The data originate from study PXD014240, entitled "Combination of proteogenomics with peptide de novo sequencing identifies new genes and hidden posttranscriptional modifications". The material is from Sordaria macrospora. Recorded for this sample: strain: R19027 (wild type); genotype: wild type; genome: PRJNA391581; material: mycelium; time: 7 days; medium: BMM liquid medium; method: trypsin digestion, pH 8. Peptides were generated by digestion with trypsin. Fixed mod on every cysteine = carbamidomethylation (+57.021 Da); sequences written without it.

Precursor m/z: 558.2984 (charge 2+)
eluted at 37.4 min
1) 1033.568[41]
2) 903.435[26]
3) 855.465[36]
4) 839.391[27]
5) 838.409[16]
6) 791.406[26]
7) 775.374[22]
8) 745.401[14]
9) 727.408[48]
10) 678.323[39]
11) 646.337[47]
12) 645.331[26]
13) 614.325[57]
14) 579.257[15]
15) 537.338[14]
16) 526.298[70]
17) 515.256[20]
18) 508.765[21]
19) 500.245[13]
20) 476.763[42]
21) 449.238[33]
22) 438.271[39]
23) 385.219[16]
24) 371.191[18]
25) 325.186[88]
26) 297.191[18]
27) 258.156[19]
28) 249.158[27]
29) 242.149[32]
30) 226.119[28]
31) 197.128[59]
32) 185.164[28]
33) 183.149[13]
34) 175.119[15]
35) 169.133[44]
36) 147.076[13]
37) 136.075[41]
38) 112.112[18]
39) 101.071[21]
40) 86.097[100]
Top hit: VLQEEWGVR
Match probability: 0.99
Mods: none
Formula: C50H78N14O15
Monoisotopic mass: 1114.5771 Da
Cleavages seen: 5 of 8
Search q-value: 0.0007
Taxon: Sordaria macrospora
Precursor neutral mass: 1114.582 Da
Stretches of unproven order: E5-V8
Fragment ions: 86.097 [L/I immonium]; 101.071 [Q immonium]; 175.119 [y1]; 185.164 [a2]; 371.191 [int LQE]; 500.245 [y8-NH3^2+]; 508.765 [y8^2+]; 646.337 [y5]; 775.374 [y6]; 903.435 [y7]